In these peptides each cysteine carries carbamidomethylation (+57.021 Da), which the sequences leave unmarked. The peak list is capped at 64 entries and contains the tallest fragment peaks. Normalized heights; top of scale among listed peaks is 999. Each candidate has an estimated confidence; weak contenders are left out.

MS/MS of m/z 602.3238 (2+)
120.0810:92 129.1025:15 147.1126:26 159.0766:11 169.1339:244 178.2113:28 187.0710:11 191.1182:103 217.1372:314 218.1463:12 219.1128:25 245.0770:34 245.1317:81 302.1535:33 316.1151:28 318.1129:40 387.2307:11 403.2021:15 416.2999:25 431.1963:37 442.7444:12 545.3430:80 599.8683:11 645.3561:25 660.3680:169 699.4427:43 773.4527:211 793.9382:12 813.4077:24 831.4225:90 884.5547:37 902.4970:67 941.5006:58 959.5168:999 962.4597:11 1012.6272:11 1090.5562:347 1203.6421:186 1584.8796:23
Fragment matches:
129.1025 → y1-H2O
147.1126 → y1
159.0766 → internal-GE-CO
187.0710 → internal-GE
217.1372 → a2
245.0770 → internal-DE
245.1317 → b2
302.1535 → b3
318.1129 → internal-MGE
387.2307 → y6^2
403.2021 → a4
416.2999 → y3
431.1963 → b4
442.7444 → y7-H2O^2
545.3430 → y4
660.3680 → y5
773.4527 → y6
902.4970 → y7
941.5006 → y8-H2O
959.5168 → y8
1090.5562 → y9
1203.6421 → prec
Interpretation: LMGEIDELRK
Confidence in the match: 99%
Next best: -
Formula: C51H90N14O17S; Calculated monoisotopic mass: 1202.6329 Da; Error: +0.1 ppm; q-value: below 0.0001; Observed mass: 1202.633 Da

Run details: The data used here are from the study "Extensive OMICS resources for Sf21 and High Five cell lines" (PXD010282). The study's record names Spodoptera frugiperda and Trichoplusia ni. Protease used: trypsin. Where isotope peaks gave a fragment's charge, it was converted to its singly charged m/z.